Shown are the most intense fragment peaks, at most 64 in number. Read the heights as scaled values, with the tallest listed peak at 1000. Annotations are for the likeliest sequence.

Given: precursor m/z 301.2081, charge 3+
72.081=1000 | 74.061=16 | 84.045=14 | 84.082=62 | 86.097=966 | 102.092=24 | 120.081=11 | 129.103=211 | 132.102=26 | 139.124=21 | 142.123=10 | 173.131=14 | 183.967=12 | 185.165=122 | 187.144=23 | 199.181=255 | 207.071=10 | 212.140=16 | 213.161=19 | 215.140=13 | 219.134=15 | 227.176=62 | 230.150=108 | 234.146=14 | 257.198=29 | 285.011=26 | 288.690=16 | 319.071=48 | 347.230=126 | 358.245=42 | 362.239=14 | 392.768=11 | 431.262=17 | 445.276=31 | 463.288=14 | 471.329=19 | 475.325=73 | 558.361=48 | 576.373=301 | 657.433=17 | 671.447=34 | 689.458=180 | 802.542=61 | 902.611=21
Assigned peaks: 132.102 [y1 +L] | 219.134 [y2 +S] | 347.230 [y3 +K] | 475.325 [y4 +K] | 576.373 [y5 +T] | 288.690 [y5 2+] | 689.458 [y6 +L] | 802.542 [y7 +L] | 213.161 [b2 +VL] | 558.361 [y5-H2O] | 671.447 [y6-H2O] | 392.768 [y7-H2O 2+] | 185.165 [a2] | 187.144 [LT-CO internal] | 199.181 [LL-CO internal] | 212.140 [TK-H2O internal] | 215.140 [LT internal] | 227.176 [LL internal] | 230.150 [TK internal] | 257.198 [KK internal] | 358.245 [TKK internal] | 445.276 [TKKS internal] | 471.329 [LTKK internal] | 72.081 [immonium V] | 74.061 [immonium T] | 84.082 [immonium K-NH3] | 86.097 [immonium L/I]
Peptide call: VLLTKKSL
How sure: secure, 99%
Elemental formula: C42H80N10O11; Theoretical neutral mass: 900.6008 Da; Bond coverage: 7 of 7; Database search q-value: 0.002; Organism: Homo sapiens; Precursor neutral mass: 900.602 Da; Order not fixed by the main ion series: none

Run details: Source species: Homo sapiens. Conditions of this sample: extract: MHC class I immunoprecipitated peptides. These peptides were analyzed without prior protease digestion. Measured on orbitrap.